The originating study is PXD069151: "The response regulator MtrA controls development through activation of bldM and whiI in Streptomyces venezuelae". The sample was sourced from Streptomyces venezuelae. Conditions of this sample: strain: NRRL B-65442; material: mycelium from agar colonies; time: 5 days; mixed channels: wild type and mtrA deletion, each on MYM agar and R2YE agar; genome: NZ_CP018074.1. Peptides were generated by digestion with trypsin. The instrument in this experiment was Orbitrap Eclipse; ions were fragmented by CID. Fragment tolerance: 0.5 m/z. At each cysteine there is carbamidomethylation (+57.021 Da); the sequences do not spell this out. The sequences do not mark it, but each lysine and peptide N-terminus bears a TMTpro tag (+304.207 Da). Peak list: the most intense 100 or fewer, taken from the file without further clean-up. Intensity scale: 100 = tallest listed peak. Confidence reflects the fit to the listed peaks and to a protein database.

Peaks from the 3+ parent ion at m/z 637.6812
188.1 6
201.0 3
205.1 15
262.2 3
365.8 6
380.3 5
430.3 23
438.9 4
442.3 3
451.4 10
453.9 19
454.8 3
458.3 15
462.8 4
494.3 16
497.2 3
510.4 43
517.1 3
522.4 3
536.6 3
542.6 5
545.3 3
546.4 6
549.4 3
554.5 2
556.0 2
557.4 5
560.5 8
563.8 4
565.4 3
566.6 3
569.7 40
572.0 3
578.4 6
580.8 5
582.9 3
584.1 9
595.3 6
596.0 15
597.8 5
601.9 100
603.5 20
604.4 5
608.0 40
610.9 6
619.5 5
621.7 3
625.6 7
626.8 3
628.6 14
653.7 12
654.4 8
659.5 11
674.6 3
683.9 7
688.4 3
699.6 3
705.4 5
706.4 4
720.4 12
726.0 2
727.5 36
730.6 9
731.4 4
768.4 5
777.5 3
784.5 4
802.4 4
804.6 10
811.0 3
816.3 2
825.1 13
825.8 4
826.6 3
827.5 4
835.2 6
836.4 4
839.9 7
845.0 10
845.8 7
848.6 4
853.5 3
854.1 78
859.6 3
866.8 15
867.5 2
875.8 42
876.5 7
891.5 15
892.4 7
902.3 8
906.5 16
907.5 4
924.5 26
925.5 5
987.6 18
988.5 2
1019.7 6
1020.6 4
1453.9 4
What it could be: {"QILAEQPPANSPGVW": "90%"}
Modified residues: only the fixed ones
Molecular formula: C81[13C]7H136N20[15N]2O25
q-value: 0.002
Species: Streptomyces venezuelae
Cleavage: one end was not made by the enzyme
Order not fixed by the main ion series: Q1-I2, P8-N10, P12-G13
Annotation: y1+ at 205.1 | b5++ at 430.3 | y4+ at 458.3 | b6++ at 494.3 | y5+ at 545.3 | b2+ at 546.4 | b3+ at 659.5 | b10++ at 683.9 | b11++ at 727.5 | b4+ at 730.6 | b4+ 13C at 731.4 | b13++ at 804.6 | y8+ at 827.5 | b14-H2O++ at 845.0 | b14++ at 854.1 | b5+ at 859.6 | y9-H2O+ at 906.5 | y9+ at 924.5 | y9+ 13C at 925.5 | b6+ at 987.6 | b6+ 13C at 988.5 | b11+ at 1453.9